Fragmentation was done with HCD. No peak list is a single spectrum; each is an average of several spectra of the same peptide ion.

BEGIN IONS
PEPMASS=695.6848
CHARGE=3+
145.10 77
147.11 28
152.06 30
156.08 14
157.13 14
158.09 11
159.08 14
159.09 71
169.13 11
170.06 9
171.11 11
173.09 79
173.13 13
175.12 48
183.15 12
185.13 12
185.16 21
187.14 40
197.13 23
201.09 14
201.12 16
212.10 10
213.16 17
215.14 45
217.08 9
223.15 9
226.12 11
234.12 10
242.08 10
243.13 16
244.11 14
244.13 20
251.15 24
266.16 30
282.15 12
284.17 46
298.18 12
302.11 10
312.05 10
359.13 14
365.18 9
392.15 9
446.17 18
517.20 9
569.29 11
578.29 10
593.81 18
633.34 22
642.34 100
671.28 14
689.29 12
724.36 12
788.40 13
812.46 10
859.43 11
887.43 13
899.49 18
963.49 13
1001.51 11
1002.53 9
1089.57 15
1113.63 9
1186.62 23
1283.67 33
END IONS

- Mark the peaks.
  - y1 +K, 147.11
- y2 +H, 284.17
- y6, 788.40
- y8 +TL, 1002.53
- y9 +S, 1089.57
- y10 +P, 1186.62
- y10++, 593.81
- y11 +P, 1283.67
- y11++, 642.34
- b2 +TA, 173.09
- b3 +A, 244.13
- b7, 689.29
- y2-H2O, 266.16
- y11-H2O++, 633.34
- b3-H2O, 226.12
- b7-H2O, 671.28
- a2, 145.10
- internal-AS, 159.08
- internal-GI, 171.11
- internal-TL-CO, 187.14
- internal-TL-H2O, 197.13
- internal-TL, 215.14
- internal-IH-CO, 223.15
- internal-WG, 244.11
- internal-IH, 251.15
- internal-PPS, 282.15
- internal-DW, 302.11
- internal-DWG, 359.13
- internal-NNY, 392.15
- internal-SDWG, 446.17
- imm W, 159.09

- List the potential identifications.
  TAASDWGIPPSTLNNYIHK
ID confidence: very strong, 99%

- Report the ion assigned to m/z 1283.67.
  The ion y11 accounts for m/z 1283.67: the last 11 residues (PPSTLNNYIHK), charge 1+.

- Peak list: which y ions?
  y1, y2, y6, y8, y9, y10 and y11.

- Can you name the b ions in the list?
  b2, b3 and b7.